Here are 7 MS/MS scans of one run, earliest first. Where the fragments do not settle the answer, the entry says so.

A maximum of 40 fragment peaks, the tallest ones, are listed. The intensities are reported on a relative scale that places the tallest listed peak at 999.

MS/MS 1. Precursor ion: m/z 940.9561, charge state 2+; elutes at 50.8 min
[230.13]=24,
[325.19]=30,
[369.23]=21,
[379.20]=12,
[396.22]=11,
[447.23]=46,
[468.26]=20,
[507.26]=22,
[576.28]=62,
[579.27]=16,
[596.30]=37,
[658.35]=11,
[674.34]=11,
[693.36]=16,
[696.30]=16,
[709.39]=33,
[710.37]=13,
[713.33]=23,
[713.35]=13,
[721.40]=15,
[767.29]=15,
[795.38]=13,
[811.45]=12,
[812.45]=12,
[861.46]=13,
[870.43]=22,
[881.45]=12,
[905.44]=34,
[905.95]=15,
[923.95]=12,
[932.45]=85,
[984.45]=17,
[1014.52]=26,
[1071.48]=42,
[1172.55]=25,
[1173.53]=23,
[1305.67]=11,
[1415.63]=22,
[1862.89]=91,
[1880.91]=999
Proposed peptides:
1. APNLAELTSN(deam)GVHEGTNR (80%)
Ions assigned: 325.19 -> int(PNL); 379.20 -> b4-NH3+; 447.23 -> y4+; 576.28 -> y5+; 579.27 -> b6-NH3+; 596.30 -> b6+; 696.30 -> y6-NH3+; 709.39 -> b7+; 713.33 -> y6+; 795.38 -> y7-NH3+; 905.44 -> y17++; 932.45 -> prec-NH3++; 984.45 -> y9+; 1071.48 -> y10+; 1172.55 -> y11+; 1305.67 -> b13+; 1880.91 -> prec+

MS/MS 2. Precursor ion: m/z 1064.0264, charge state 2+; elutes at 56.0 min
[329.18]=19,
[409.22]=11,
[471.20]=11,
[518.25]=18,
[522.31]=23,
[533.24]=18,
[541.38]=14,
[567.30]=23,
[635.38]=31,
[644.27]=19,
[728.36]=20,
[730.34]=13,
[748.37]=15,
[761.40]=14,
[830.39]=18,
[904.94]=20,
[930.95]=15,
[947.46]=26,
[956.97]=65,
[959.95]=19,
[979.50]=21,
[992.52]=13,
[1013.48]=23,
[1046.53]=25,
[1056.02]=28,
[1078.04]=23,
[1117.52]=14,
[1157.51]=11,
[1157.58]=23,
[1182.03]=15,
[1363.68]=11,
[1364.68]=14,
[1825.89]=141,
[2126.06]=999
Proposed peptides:
1. ITSPAN(deam)YTNTADNQIIYAR (55%)
2. ITSPANYTN(deam)TADNQIIYAR (30%)
Too few site-determining ions to place the modification firmly.
Ions assigned, taking the likeliest candidate: 409.22 -> y3+; 522.31 -> y4+; 635.38 -> y5+; 730.34 -> b7-H2O+; 748.37 -> b7+; 904.94 -> y16-NH3++; 956.97 -> y17++; 992.52 -> y8+; 1046.53 -> y9-NH3+; 1117.52 -> b11-H2O+; 1825.89 -> y16+

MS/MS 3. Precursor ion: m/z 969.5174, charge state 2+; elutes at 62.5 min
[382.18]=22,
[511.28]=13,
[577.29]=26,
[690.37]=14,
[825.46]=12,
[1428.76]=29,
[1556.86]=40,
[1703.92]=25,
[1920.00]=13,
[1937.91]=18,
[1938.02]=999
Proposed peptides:
1. AYFKPGIDKVEISDLDK (90%)
Mods: none; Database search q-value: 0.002
Ions assigned: 382.18 -> b3+; 577.29 -> y5+; 690.37 -> y6+; 1428.76 -> y13+; 1556.86 -> y14+; 1703.92 -> y15+; 1938.02 -> prec+

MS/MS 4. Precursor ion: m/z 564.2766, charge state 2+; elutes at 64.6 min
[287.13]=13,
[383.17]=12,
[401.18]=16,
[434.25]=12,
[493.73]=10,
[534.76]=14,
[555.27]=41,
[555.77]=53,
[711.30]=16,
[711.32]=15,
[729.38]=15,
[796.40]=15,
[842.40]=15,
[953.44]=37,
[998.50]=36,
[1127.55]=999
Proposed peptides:
1. ERDYFLER (98%)
Mods: none; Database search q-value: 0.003
Ions assigned: 401.18 -> b3+; 555.27 -> prec-H2O++; 555.77 -> prec-H2O++ 13C; 842.40 -> y6+; 998.50 -> y7+; 1127.55 -> prec+

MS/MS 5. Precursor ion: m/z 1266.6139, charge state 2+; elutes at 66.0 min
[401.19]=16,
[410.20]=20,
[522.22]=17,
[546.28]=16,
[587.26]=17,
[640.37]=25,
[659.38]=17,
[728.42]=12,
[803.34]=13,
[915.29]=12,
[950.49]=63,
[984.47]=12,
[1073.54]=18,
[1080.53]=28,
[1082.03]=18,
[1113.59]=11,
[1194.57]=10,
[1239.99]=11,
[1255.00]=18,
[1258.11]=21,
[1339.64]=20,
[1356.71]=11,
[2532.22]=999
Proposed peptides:
1. ELQGVLDNN(deam)IQNGGEYQINDGIK (35%)
2. ELQGVLDN(deam)NIQNGGEYQINDGIK (35%)
3. ELQGVLDNNIQN(deam)GGEYQINDGIK (20%)
Too few site-determining ions to place the modification firmly.
Ions assigned, taking the likeliest candidate: 410.20 -> b4-H2O+; 546.28 -> y5+; 640.37 -> b6+; 659.38 -> y6+; 950.49 -> y8+; 984.47 -> b9+; 1080.53 -> b10-NH3+; 1258.11 -> prec-NH3++; 1339.64 -> b12+; 2532.22 -> prec+

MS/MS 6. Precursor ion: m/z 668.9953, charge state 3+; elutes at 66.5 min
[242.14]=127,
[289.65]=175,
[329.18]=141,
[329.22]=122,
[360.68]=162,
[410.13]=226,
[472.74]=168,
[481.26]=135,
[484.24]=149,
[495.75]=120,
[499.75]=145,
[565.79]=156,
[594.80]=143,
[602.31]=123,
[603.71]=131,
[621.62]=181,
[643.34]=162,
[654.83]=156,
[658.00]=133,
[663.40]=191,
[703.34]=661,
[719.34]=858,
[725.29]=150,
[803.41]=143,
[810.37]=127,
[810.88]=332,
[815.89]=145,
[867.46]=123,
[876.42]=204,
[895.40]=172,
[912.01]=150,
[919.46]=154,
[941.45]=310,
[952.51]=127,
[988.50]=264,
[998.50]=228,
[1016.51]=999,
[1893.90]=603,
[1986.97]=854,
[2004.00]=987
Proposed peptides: no confident match

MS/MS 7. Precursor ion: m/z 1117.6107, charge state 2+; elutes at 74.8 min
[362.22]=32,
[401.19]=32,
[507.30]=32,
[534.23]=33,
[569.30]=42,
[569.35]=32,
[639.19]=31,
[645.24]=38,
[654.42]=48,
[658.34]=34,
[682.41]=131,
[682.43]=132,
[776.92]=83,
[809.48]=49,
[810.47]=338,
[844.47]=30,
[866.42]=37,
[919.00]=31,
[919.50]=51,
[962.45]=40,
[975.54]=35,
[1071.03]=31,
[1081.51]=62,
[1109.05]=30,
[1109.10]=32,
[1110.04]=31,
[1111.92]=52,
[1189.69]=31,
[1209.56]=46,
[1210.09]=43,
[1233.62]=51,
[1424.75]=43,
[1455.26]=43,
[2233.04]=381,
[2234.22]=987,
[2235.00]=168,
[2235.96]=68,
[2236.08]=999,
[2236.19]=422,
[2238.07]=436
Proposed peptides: unknown

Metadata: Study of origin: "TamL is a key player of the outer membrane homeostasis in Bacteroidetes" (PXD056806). Material from Flavobacterium johnsoniae was analysed. Conditions of this sample: medium: CYE medium. Digest: trypsin. Instrument: timsTOF Pro.